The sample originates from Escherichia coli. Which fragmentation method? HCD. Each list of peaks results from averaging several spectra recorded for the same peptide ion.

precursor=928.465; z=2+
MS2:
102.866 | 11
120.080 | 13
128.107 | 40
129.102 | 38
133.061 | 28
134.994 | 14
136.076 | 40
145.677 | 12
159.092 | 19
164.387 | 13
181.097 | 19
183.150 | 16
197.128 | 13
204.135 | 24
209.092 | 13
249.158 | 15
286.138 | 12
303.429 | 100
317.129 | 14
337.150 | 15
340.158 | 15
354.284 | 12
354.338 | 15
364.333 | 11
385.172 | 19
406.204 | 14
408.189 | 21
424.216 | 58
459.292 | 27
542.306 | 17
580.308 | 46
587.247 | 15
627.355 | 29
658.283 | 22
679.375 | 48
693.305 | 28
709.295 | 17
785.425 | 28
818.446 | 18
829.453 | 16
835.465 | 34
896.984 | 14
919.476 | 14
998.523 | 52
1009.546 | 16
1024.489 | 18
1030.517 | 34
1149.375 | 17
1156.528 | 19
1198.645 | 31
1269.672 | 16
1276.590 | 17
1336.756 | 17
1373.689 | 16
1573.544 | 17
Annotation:
129.102	y1-H2O
136.076	imm Y
159.092	imm W
204.135	y2
286.138	b2
406.204	y4-H2O
424.216	y4
580.308	y6
587.247	b4
658.283	b5
679.375	y7
818.446	y9-NH3
835.465	y9
919.476	precursor-H2O²⁺
998.523	y10
1198.645	y12
1269.672	y13
1276.590	b11
Best hit: [Carboxymethyl]-INDWASIYGVVGVGYGK
Reliability: 99%
Calculated monoisotopic mass: 1854.9152 Da
Intensity explained: 41%
Species: Escherichia coli
Residues the ladder does not order: I1-N2, D3-W4, S6-I7, G9-V10, G12-V13, G14-Y15, G16-K17